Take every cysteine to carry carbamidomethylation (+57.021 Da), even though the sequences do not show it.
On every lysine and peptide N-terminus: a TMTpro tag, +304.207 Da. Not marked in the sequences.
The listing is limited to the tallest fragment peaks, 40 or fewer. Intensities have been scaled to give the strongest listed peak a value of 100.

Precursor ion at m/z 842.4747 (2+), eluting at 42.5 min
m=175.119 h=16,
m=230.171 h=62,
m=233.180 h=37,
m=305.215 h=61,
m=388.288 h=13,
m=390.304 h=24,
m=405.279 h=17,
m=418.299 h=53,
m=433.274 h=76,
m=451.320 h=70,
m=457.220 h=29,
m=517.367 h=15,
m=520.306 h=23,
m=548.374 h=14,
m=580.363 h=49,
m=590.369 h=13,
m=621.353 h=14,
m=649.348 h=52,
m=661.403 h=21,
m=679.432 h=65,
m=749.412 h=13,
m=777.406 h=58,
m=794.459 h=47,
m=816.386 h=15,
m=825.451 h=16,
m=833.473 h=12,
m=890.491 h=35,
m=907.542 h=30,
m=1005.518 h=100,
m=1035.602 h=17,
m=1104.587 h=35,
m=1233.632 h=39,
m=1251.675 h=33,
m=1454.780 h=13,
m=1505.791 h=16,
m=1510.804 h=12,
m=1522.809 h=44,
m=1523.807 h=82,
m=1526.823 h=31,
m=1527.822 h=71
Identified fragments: y1 +K 451.32; y2 +E 580.36; y3 +V 679.43; y4 +D 794.46; y5 +L 907.54; y6 +Q 1035.60; y8 +SE 1251.68; b1 +Q 433.27; b2 +S 520.31; b3 +E 649.35; b4 +Q 777.41; b5 +L 890.49; b6 +D 1005.52; b7 +V 1104.59; b8 +E 1233.63; a1 405.28; a3 621.35; a4 749.41; precursor-H2O(2+) 833.47; tag ion 305.22
Ranking:
- QSEQLDVEK: confident, 99%
Modified residues: only the fixed ones | Elemental formula: C60[13C]14H124N14[15N]4O25 | Monoisotopic mass: 1682.9336 Da | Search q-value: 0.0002 | From protein: GRIP and coiled-coil domain-containing protein 2 (GCC2, Q8IWJ2) | Position in protein: 1029-1037 | Taxon: Homo sapiens | Order not shown by the fragments: none

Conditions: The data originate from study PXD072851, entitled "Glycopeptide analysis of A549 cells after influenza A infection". Cells lysed in strong lysis buffer, trypsin digestion, TMT labelling, glycopeptide enrichment with phenylboronic acid beads (glyco proteome), off-line pre-fractionation, nano-LC-MS/MS on Orbitrap (Q Exactive Plus / Exploris 480). Sample details: organism: Homo sapiens; influenza A virus; strain: A549; material: cells; fraction: F14. Digested with trypsin. Precursors were fragmented using HCD.